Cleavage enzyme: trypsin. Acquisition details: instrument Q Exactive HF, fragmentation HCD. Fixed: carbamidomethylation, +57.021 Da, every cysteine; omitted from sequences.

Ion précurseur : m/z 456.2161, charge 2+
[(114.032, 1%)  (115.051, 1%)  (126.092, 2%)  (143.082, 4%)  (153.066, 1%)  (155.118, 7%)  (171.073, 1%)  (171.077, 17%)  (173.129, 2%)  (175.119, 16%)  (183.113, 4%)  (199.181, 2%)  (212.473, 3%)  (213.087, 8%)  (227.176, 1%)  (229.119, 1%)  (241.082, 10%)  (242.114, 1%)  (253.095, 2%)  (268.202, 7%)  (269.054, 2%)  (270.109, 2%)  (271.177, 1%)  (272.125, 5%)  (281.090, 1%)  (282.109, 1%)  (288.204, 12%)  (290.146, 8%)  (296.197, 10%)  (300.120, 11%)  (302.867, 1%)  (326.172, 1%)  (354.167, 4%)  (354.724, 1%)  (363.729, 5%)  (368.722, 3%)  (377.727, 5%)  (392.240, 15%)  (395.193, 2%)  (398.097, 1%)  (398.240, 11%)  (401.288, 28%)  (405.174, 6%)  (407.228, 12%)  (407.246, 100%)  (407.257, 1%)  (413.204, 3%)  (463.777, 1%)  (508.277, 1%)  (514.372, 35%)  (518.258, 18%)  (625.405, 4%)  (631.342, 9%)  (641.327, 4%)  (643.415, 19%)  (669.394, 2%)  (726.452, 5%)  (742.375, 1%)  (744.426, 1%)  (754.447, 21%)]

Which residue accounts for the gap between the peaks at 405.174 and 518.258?
The residue matching the gap of 113.084 is leucine or isoleucine (L/I), residue mass 113.084.

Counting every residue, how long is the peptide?
Residue count: 7.

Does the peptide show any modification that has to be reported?
Yes, it has phosphorylation on S1.

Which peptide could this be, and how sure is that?
S(+79.97)LILDDR (secure, 99%)

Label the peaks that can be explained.
mz,ion
175.119,y1
290.146,y2
405.174,y3
518.258,y4
631.342,y5
744.426,y6
281.090,b2
183.113,b2-H3PO4
296.197,b3-H3PO4
253.095,a2
407.228,prec-H3PO4^2